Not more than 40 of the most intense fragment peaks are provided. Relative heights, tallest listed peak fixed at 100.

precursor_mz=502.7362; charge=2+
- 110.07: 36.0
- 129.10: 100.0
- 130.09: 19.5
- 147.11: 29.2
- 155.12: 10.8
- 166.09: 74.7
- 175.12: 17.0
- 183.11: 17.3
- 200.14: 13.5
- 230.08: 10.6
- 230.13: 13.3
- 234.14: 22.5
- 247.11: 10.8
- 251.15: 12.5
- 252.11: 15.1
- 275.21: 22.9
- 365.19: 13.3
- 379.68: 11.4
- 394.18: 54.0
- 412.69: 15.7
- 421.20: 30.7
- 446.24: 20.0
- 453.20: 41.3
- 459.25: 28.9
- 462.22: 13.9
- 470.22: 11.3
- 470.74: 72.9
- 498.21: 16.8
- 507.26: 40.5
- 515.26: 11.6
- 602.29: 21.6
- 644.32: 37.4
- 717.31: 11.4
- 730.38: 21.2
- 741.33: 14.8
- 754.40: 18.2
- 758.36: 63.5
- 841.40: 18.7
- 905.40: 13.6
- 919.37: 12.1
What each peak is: 147.11 y1 +K; 234.14 y2 +S; 394.18 y3 +C[+57.0215]; 507.26 y4 +I; 644.32 y5 +H; 758.36 y6 +N; 379.68 y6 2+; 905.40 y7 +M[+15.9949]; 453.20 y7 2+; 247.11 b2 +VM[+15.9949]; 498.21 b4 +NH; 129.10 y1-H2O; 130.09 y1-NH3; 741.33 y6-NH3; 841.40 y7-CH4SO; 421.20 y7-CH4SO 2+; 183.11 b2-CH4SO; 470.22 a4; 470.74 precursor-CH4SO 2+; 365.19 internal NHI; 110.07 imm H
Best match: VM[+15.9949]NHIC[+57.0215]SK - 0.99
Modifications: oxidation on M2 and carbamidomethylation on C6; Molecular formula: C40H69N13O13S2; Monoisotopic mass: 1003.4579 Da; Bond coverage: 7 of 7; Organism: Homo sapiens

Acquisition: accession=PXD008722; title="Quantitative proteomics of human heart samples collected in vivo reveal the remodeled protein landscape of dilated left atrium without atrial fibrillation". The sample is from Homo sapiens. Sample conditions: material: right atrium biopsy; clinical group: mitral valve regurgitation; fraction: 6. Digestion was done with trypsin. Instrument used: Q Exactive. Fragmentation used: HCD.